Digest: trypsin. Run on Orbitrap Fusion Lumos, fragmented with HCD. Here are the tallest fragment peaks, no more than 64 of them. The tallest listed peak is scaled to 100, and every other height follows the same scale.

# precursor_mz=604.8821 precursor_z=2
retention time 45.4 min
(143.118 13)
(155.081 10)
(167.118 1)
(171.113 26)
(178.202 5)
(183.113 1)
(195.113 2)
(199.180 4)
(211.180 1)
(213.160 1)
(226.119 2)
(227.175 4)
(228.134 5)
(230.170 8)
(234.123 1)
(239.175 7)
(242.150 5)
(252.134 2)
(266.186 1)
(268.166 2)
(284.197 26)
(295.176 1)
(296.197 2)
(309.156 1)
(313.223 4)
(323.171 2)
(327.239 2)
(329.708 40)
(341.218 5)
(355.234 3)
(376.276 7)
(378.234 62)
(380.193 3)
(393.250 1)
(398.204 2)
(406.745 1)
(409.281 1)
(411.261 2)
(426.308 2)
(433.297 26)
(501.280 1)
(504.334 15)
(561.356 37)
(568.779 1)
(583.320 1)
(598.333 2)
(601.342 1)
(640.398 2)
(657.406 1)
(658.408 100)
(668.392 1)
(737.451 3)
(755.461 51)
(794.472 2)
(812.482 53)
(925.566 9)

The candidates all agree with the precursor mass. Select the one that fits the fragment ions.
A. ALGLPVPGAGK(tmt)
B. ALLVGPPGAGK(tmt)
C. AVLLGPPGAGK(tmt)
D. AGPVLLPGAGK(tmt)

Candidate C, AVLLGPPGAGK(tmt). Ion matches (b and y): 8 for A, 10 for B, 13 for C and 7 for D.

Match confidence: 0.99
Labelled peaks: 143.118 a2, 155.081 GP internal, 167.118 PP-CO internal, 171.113 b2, 195.113 PP internal, 199.180 LL-CO internal, 213.160 VL internal, 226.119 PGA internal, 227.175 LL internal, 230.170 whole tag, 252.134 GPP internal, 266.186 b3-H2O, 268.166 LGP internal, 284.197 b3, 309.156 GPPG internal, 323.171 PPGA internal, 329.708 y5(2+), 376.276 y1, 378.234 y6(2+), 380.193 PPGAG internal, 406.745 y7(2+), 433.297 y2, 504.334 y3, 561.356 y4, 658.408 y5, 755.461 y6, 812.482 y7, 925.566 y8